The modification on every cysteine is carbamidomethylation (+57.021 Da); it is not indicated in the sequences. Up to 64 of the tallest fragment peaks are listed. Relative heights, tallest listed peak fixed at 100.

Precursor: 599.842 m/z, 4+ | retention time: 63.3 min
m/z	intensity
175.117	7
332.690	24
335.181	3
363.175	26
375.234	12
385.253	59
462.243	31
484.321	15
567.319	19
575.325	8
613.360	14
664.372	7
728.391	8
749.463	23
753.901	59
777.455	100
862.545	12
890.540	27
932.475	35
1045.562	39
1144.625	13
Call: LARPEPLLPAGHVLGFDEVPLR - very strong
Modified residues: none | Molecular formula: C111H178N30O29 | Monoisotopic mass: 2395.3376 Da | Intensity explained: 97% | Measured neutral mass: 2395.339 Da
Peaks accounted for:
- 777.455: b7
- 385.253: y3
- 753.901: y14 2+
- 1045.562: y9
- 932.475: y8
- 462.243: internal PAGHV
- 890.540: b8
- 363.175: internal PAGH
- 332.690: b6 2+
- 749.463: a7
- 567.319: b5
- 484.321: y4
- 613.360: y5
- 1144.625: y10
- 862.545: a8
- 575.325: internal PAGHVL
- 728.391: y6
- 664.372: b6
- 175.117: y1

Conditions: Sample details: organism: Homo sapiens; material: dental calculus (archaeological); extract: SP3 protein extraction, trypsin digest. The protease here was trypsin. Spectra were acquired on Q Exactive.